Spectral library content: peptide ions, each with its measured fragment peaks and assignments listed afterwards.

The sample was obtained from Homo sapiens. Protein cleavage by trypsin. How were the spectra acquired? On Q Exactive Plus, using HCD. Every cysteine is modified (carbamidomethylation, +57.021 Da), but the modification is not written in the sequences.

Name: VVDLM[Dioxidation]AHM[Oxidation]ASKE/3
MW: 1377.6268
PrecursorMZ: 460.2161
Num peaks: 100
97.729 12
101.071 28
101.107 13 Imm-K
102.055 48 Imm-E
110.071 113 Imm-H
117.066 12
120.081 80
129.102 668
130.050 30 y1-H2O
130.086 49
136.043 46
136.075 36
143.118 32
145.061 13
147.112 78
148.060 104 y1
169.097 12
171.113 22
171.149 999 a2
175.119 45
185.091 12
187.107 40 int VD-CO
198.123 23 int SK-H2O
199.144 214 b2
201.123 332 int DL-CO
215.102 63 int VD
216.134 104 int SK
226.154 52
228.134 23
229.118 119 int DL
233.164 51
244.165 12
261.159 12
276.155 117 y2
277.120 32 int LM[Dioxidation]
314.170 23 b3
328.184 22 int VDL
345.224 11
355.209 24
363.186 72 y3
374.685 12
392.148 136 int DLM[Dioxidation]
404.201 12
421.225 13
433.214 49
434.223 68 y4
441.736 24
444.696 31 y8-CH4SO++
451.755 12
463.189 12
474.290 33
476.695 96 y8++
483.256 11
501.237 85 y9-CH4SO++
526.228 22
532.271 26
533.237 147 y9++
546.296 26
549.746 28
550.239 27
558.752 275 y10-CH4SO++
571.262 13
572.246 40
578.232 22
581.256 65 y5
581.748 41 y10-H2O++
582.244 64
590.751 450 y10++
600.244 42
608.287 77 y11-CH4SO++
640.285 150 y11++
642.303 26
643.296 34
654.317 43 y6-CH4SO
660.331 45
677.232 22
683.279 11
694.377 11
718.312 57 y6
725.348 35
726.341 25
746.376 21
747.268 37
754.312 23
789.353 69 y7
791.425 29
805.340 37
807.388 35
818.319 56
841.323 26
841.439 29
887.336 44
888.379 63 y8-CH4SO
905.346 77
917.373 11
952.383 76 y8
953.375 33
1004.407 23
1065.450 13
1180.481 12
Posterior probability: 90%